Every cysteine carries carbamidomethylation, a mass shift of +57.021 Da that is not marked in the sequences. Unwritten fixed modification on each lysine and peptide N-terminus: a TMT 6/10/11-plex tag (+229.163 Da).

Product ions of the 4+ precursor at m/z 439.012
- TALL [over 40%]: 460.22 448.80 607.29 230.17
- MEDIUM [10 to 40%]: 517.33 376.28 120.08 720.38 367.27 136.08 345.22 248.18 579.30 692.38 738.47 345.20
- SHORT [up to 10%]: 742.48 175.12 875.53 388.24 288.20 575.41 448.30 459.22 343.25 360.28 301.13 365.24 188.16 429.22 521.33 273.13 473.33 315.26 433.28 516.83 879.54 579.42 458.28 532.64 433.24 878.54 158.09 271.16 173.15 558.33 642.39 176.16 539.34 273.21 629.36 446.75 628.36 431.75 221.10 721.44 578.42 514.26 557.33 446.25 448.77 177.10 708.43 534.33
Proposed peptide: DDFLHYKK
Chance of being right: 0.99
Modifications: only the fixed ones; Formula: C74[13C]12H132N15[15N]3O20; Theoretical neutral mass: 1752.0179 Da; Bond coverage: 7 of 7; Source protein: Dipeptidyl peptidase 1 (CTSC, P53634); Protein's organism: Homo sapiens; Precursor neutral mass: 1752.019 Da; Peptide ends: one end was not made by the enzyme
Annotated peaks:
* 120.08 = immonium F
* 136.08 = immonium Y
* 230.17 = cleaved tag
* 273.13 = int(HY-CO)
* 301.13 = int(HY)
* 345.20 = b1+
* 345.22 = y4+++
* 367.27 = y2++
* 376.28 = y1+
* 429.22 = b5++
* 448.80 = y3++
* 460.22 = b2+
* 517.33 = y4++
* 521.33 = int(YK)
* 579.30 = a3+
* 607.29 = b3+
* 692.38 = a4+
* 720.38 = b4+

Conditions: In terms of species, the sample is from Homo sapiens. Conditions of this sample: material: lung tissue; clinical group: never-smoker lung adenocarcinoma without EGFR or ALK alteration; extract: tryptic peptides, high-pH reversed-phase fraction, global proteome; fraction: 7. Proteins were cut into peptides with trypsin. Note that the data were acquired on Q Exactive with HCD fragmentation.